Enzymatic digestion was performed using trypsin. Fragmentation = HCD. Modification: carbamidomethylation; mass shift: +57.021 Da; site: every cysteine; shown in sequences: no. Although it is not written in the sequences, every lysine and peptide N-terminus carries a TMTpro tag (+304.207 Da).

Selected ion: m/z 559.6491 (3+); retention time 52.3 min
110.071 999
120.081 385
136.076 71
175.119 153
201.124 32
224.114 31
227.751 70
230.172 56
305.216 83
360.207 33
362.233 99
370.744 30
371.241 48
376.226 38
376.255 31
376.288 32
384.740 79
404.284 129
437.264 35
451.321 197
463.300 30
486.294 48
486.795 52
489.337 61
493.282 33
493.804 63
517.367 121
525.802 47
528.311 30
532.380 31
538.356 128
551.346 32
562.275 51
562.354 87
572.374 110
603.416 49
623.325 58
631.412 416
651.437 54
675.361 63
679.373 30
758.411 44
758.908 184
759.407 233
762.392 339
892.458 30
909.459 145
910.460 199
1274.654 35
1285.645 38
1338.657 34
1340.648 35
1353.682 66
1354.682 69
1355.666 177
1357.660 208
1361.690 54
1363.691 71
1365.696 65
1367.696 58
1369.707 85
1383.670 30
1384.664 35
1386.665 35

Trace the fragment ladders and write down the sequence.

The precursor ion at m/z 559.6491 carries charge 3+, so its neutral mass is 1675.925 Da.

y series read C-terminus first; origin at water plus a proton (19.018):
y1 175.119: +156.101 = R
y ion 562.275: +387.156 = a gap, not read here
y ion 675.361: +113.086 = L/I
y ion 762.392: +87.031 = S
y ion 909.459: +147.067 = F
Delta mass, final y ion to intact peptide (MH+): 767.47 = a gap, not read here

b ladder (N-terminus first), start = proton (1.007):
b1 404.284: +403.277 = V with the terminal +304.21
b2 517.367: +113.083 = L/I
b3 631.412: +114.045 = N

Between the cleavages of b 631.412 and y 909.459, by the precursor mass: 137.07 = H

Together the steps give VLNHFSL[387.156 Da]R, with each open stretch written as its mass. I and L are not distinguished.

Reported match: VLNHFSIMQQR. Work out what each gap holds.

387.156 = MQQ (calculated 387.158)
Its calculated mass is 1675.915 Da, and the precursor gives 1675.925.

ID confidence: 90%
Explained peaks: 110.071 [imm H], 120.081 [imm F], 175.119 [y1], 201.124 [int(SI)], 305.216 [whole tag], 376.226 [b4-17^2], 376.288 [a1], 384.740 [b4^2], 404.284 [b1], 493.282 [b6-17^2], 517.367 [b2], 562.275 [y4], 603.416 [a3], 631.412 [b3], 675.361 [y5], 679.373 [b9-17^2], 762.392 [y6], 909.459 [y7]